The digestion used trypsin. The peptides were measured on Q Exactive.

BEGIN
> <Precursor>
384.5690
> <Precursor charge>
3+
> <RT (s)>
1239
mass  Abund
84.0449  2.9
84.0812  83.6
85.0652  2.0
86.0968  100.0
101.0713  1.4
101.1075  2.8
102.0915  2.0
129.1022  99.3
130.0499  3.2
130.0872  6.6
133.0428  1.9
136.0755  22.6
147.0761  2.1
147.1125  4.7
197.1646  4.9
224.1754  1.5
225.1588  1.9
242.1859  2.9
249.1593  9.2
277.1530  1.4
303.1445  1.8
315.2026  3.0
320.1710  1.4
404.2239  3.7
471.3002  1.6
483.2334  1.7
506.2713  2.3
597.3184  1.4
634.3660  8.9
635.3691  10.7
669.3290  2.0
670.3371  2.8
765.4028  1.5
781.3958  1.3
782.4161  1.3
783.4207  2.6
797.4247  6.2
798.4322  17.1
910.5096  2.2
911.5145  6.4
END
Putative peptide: IKLYYRPAK
P(correct): 0.99
Runners-up: none close
Mods: none
Calculated monoisotopic mass: 1150.6863 Da
Precursor mass error: -0.9 ppm
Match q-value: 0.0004
Observed mass: 1150.685 Da
Peak labels:
y1: 147.1125
y3: 315.2026
y4: 471.3002
y5: 634.3660
y6: 797.4247
y7: 910.5096
b2: 242.1859
y1-H2O: 129.1022
y1-NH3: 130.0872
b2-H2O: 224.1754
b2-NH3: 225.1588
internal YYR: 483.2334
Imm-K-NH3: 84.0812
Imm-L/I: 86.0968
Imm-K: 101.1075
Imm-Y: 136.0755